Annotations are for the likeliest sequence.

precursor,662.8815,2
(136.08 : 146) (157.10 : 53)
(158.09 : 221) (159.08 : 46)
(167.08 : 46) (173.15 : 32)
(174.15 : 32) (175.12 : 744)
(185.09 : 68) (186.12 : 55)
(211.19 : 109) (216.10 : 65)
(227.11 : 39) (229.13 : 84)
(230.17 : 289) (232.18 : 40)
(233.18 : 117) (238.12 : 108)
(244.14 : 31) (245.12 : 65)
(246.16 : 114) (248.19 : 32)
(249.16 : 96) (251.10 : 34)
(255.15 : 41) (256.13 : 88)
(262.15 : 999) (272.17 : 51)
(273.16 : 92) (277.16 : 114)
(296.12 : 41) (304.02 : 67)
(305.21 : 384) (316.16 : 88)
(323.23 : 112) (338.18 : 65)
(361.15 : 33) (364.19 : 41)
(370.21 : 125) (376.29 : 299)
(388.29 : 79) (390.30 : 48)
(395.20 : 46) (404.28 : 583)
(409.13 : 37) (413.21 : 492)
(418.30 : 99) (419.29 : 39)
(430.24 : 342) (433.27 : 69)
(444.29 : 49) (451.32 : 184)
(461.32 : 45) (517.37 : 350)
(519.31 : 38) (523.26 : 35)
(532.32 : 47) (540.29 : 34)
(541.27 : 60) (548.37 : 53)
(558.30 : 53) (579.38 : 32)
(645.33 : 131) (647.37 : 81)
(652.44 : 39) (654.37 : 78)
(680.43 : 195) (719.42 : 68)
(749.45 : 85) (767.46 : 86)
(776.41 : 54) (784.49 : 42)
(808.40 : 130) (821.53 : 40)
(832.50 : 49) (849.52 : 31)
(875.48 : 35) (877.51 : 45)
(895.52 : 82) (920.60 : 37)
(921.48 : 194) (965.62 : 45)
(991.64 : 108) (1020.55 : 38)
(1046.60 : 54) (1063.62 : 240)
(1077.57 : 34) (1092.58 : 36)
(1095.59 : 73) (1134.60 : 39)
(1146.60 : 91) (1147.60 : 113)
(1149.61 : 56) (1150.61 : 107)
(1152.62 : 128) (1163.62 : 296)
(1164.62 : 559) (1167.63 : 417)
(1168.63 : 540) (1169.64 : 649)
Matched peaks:
175.12 → y1+ +R
246.16 → y2+ +A
430.24 → y4+ +PS
558.30 → y5+ +Q
645.33 → y6+ +S
808.40 → y7+ +Y
921.48 → y8+ +I
404.28 → b1+ +(tmtpro)-V
517.37 → b2+ +I
680.43 → b3+ +Y
767.46 → b4+ +S
895.52 → b5+ +Q
158.09 → y1-NH3+
229.13 → y2-NH3+
316.16 → y3-NH3+
413.21 → y4-NH3+
540.29 → y5-H2O+
541.27 → y5-NH3+
749.45 → b4-H2O+
877.51 → b5-H2O+
376.29 → a1+
652.44 → a3+
654.37 → prec-NH3++
238.12 → int(PSA-H2O)
256.13 → int(PSA)
364.19 → int(IYS)
136.08 → imm(Y)
305.21 → intact tag
Peptide: (tmtpro)-VIYSQPSAR (very high, 99%)
Elemental formula: C53[13C]7H98N14[15N]2O17
Calculated monoisotopic mass: 1323.7471 Da
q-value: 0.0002
Measured neutral mass: 1323.748 Da
Order not fixed by the main ion series: P6-S7

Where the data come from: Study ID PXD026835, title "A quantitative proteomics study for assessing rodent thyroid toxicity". Species: Rattus norvegicus. Proteolysis: trypsin. MS instrument: Q Exactive HF | fragmentation: HCD.